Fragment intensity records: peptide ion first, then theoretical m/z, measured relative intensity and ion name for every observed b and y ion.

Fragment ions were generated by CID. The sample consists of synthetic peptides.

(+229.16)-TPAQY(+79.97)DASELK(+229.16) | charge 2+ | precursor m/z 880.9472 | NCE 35
331.218 37.01 b1+, 376.276 28.00 y1+, 428.271 2.00 b2+
489.360 31.01 y2+, 499.308 11.00 b3+, 618.402 12.00 y3+
627.366 6.00 b4+, 631.797 1.00 y8++, 667.316 2.00 y9++
705.434 14.00 y4+, 715.842 28.00 y10++, 776.472 83.01 y5+
870.396 3.00 b5+, 891.498 7.00 y6+, 985.423 45.00 b6+
1056.460 8.00 b7+, 1134.528 10.00 y7+, 1143.492 3.00 b8+
1262.587 3.00 y8+, 1272.535 17.00 b9+, 1333.624 16.00 y9+
1385.619 18.01 b10+, 1430.677 100.00 y10+

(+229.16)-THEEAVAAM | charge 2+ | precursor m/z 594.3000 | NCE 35
221.095 2.00 y2+, 292.133 3.00 y3+, 363.685 15.00 b4++
391.201 2.00 y4+, 399.203 18.01 b5++, 448.737 62.01 b6++
462.238 1.00 y5+, 468.277 1.00 b2+, 484.256 100.00 b7++
519.775 81.98 b8++, 726.362 2.00 b4+, 797.399 6.00 b5+
896.468 16.00 b6+, 967.505 5.00 b7+, 1038.542 1.00 b8+

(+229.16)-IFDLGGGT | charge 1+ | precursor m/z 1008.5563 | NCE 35
343.254 9.00 b1+, 490.323 11.00 b2+, 605.350 100.00 b3+
666.309 1.00 y7+, 718.434 31.01 b4+, 775.455 24.00 b5+
832.477 21.00 b6+, 889.498 31.01 b7+

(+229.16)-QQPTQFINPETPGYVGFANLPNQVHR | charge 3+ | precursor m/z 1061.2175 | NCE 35
312.178 2.00 y2+, 358.229 4.00 b1+, 375.704 2.00 y6++
411.246 4.00 y3+, 486.287 14.00 b2+, 489.267 3.00 y8++
524.786 2.00 y9++, 539.305 2.00 y4+, 583.340 1.00 b3+
626.831 10.00 y11++, 653.348 2.00 y5+, 676.365 6.00 y12++
684.388 6.00 b4+, 750.401 72.02 y6+, 757.897 3.00 y13++
786.408 3.00 y14++, 812.446 18.01 b5+, 834.934 68.02 y15++
863.485 18.01 y7+, 885.458 32.01 y16++, 949.979 2.00 y17++
959.515 23.00 b6+, 977.528 20.00 y8+, 998.505 50.00 y18++
1048.565 16.00 y9+, 1072.599 35.01 b7+, 1112.069 2.00 y20++
1185.603 9.00 y21++, 1186.642 100.00 b8+, 1195.633 9.00 y10+
1249.632 2.00 y22++, 1252.655 43.99 y11+, 1300.156 1.00 y23++
1348.683 9.00 y24++, 1351.723 21.00 y12+, 1412.737 22.00 b10+
1504.267 20.00 b25++, 1513.785 68.99 b11+, 1514.786 52.98 y13+
1571.808 5.00 y14+, 1667.859 4.00 b13+, 1668.860 40.99 y15+
1769.908 5.00 y16+, 1830.922 3.00 b14+, 1898.951 1.00 y17+
1996.004 2.00 y18+

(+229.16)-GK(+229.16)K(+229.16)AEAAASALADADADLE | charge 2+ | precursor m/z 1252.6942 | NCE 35
644.450 2.00 b2+, 751.469 10.00 b9++, 786.987 14.00 b10++
843.529 17.00 b11++, 879.048 13.00 b12++, 936.562 95.02 b13++
972.080 7.00 b14++, 1001.707 3.00 b3+, 1029.594 85.01 b15++
1065.112 12.00 b16++, 1072.745 4.00 b4+, 1122.626 100.00 b17++
1179.168 20.00 b18++, 1201.787 10.00 b5+, 1272.824 4.00 b6+
1343.861 7.00 b7+, 1414.899 7.00 b8+, 1501.931 3.00 b9+
1572.968 3.00 b10+, 1686.052 4.00 b11+, 1757.089 2.00 b12+

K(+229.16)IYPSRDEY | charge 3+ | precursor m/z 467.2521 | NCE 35
182.081 7.00 y1+, 236.178 2.00 b2++, 311.124 1.00 y2+
317.710 35.01 b3++, 366.236 8.00 b4++, 383.672 100.00 y6++
426.151 2.00 y3+, 471.349 50.98 b2+, 487.803 2.00 b6++
521.746 2.00 y8++, 545.316 4.00 b7++, 582.252 1.00 y4+
609.838 17.00 b8++, 634.413 47.00 b3+, 669.284 7.00 y5+
766.337 62.99 y6+, 929.400 1.00 y7+